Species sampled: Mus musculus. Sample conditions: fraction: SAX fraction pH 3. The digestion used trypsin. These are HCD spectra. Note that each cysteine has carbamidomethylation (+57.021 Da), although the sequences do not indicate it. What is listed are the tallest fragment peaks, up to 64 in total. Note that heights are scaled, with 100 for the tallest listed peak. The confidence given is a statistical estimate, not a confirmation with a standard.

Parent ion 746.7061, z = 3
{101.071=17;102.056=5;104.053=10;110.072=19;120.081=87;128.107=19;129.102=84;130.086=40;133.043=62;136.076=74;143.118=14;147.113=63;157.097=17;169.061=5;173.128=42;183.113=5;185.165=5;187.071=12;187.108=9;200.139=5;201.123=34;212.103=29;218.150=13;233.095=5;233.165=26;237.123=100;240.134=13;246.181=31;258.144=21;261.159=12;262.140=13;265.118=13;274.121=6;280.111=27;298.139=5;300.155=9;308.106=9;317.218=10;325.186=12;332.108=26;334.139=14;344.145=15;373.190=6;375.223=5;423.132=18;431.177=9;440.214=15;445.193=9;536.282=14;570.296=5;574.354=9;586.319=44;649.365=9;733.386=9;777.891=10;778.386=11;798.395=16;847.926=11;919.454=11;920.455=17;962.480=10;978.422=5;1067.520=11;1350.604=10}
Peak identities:
y(1) +K	147.113
y(2) +V	246.181
y(13)^2	798.395
y(14)^2 +V	847.926
b(2) +VT	201.123
b(4) +DD	431.177
y(1)-H2O	129.102
y(1)-NH3	130.086
b(2)-H2O	183.113
b(3)-H2O	298.139
a(2)	173.128
int. TDD	332.108
int. DDL	344.145
int. LVC	373.190
int. TDDL	445.193
imm(Q)	101.071
imm(C(cam))	133.043
imm(Y)	136.076
First choice: VTDDLVCLVYRTDQAQDVK
ID confidence: 0.90
Not ruled out: -
Theoretical neutral mass: 2237.0998 Da
Error: -1.5 ppm
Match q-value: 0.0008
From protein: Signal recognition particle 9 kDa protein (Srp9, P49962)
Position in protein: 42-60
Protein's organism: Mus musculus
Neutral mass: 2237.096 Da
Order not shown by the fragments: V1-T2, C7-D17